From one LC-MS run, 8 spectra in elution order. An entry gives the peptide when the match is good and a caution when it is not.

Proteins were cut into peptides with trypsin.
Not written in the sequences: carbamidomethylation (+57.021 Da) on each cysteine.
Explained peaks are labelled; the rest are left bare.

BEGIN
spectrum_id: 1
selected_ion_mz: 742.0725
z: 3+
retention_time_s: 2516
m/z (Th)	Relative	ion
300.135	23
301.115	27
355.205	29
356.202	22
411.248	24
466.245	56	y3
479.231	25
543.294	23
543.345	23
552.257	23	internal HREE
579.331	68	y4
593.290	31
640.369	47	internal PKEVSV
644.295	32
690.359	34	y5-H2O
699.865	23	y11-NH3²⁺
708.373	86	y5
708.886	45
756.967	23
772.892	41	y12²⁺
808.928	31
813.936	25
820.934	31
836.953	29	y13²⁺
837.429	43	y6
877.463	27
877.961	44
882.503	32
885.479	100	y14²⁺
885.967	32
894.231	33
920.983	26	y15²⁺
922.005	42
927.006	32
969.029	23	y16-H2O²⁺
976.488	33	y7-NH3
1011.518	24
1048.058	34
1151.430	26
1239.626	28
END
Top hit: IGVNAPKEVSVHREEIYQR
Estimated probability: 90%
Modifications: none
Cleavages seen: 8 of 18
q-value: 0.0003

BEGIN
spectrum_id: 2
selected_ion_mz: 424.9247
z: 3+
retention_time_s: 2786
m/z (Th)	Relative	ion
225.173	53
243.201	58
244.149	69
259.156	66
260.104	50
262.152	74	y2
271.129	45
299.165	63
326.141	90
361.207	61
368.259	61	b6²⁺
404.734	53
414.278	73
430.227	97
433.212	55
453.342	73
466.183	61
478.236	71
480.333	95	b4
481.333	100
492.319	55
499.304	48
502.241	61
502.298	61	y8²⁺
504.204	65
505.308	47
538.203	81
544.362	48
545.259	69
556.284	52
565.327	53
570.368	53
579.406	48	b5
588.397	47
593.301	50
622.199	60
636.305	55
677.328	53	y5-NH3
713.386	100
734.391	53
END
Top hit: RIPLVRFESR
Estimated probability: 98%
Modifications: none
Cleavages seen: 5 of 9
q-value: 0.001

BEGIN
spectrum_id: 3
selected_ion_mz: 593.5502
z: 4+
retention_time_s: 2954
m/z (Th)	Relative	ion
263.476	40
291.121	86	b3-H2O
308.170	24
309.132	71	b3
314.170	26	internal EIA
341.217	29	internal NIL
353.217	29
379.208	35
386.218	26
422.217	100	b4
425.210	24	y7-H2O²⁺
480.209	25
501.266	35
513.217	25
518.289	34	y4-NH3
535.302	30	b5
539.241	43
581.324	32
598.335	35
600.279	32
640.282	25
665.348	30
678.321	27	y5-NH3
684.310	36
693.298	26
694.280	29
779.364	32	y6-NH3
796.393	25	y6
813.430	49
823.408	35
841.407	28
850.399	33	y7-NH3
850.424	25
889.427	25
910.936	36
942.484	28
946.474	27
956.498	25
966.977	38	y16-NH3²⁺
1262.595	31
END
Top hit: HGNILEIAQRENEATCFGRR
Estimated probability: 60%

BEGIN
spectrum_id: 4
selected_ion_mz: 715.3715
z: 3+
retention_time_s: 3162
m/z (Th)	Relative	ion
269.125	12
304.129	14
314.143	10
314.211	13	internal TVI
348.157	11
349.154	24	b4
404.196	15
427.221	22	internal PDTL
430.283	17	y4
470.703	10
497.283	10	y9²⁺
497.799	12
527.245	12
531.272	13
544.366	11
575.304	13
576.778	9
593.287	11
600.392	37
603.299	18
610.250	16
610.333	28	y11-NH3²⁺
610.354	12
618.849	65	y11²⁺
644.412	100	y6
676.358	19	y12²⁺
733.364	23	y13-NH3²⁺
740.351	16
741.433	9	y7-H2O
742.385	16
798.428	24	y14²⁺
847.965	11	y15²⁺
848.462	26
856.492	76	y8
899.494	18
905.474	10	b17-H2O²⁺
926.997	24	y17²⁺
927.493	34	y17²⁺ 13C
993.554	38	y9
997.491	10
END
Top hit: GAYGTVIMDSRHPDTLLAAR
Estimated probability: 99%
Modifications: none
Cleavages seen: 10 of 19
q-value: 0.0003

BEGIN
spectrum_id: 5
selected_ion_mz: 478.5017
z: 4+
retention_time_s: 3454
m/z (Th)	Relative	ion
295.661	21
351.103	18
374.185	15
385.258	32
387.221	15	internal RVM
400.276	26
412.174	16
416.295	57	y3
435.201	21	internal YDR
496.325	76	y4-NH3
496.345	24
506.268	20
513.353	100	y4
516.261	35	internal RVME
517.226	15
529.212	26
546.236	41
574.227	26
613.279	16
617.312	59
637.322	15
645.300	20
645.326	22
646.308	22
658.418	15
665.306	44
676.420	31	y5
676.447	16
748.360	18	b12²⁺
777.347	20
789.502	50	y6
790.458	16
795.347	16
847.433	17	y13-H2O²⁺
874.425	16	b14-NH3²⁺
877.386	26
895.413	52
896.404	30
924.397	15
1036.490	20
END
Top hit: AQYDRVMEELYPRLK
Estimated probability: 90%
Modifications: none
Cleavages seen: 4 of 14
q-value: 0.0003

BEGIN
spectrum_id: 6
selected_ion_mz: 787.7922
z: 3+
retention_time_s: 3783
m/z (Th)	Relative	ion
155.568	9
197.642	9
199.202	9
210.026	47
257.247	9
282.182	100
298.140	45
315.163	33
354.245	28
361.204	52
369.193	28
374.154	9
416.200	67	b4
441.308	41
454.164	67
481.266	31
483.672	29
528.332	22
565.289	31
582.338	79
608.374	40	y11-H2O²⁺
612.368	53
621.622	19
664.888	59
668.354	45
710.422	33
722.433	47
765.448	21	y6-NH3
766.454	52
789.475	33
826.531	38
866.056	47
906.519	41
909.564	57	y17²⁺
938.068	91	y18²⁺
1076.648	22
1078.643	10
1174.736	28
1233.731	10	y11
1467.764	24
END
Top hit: NMVAAGSGITLLPALAVPPERKR
Estimated probability: 60%

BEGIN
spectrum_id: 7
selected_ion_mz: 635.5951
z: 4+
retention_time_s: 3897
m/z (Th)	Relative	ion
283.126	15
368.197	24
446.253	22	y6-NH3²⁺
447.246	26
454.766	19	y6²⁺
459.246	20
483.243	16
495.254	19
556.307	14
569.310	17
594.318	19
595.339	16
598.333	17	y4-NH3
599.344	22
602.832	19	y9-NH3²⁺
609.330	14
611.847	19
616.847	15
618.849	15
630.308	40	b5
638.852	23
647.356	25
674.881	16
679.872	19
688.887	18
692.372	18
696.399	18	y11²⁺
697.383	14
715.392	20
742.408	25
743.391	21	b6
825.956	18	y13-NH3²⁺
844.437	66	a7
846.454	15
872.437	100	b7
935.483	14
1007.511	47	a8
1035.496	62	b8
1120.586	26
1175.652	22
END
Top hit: MNIRDLEYLVALAEHRHFRR
Estimated probability: 90%
Modifications: none
Cleavages seen: 6 of 19
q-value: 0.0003

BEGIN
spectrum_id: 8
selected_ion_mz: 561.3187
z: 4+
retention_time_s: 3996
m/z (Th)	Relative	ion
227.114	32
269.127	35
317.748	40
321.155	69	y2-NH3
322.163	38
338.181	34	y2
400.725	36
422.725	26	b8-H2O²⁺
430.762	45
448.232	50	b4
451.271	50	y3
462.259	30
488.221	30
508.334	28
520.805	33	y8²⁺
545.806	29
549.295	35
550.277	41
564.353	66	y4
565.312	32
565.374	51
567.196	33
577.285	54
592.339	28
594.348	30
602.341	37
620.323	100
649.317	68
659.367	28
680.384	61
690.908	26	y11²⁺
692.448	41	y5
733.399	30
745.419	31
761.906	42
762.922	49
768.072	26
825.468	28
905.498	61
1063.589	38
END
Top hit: GFSREAITAIRNAYKLIYR
Estimated probability: 90%
Modifications: none
Cleavages seen: 7 of 18
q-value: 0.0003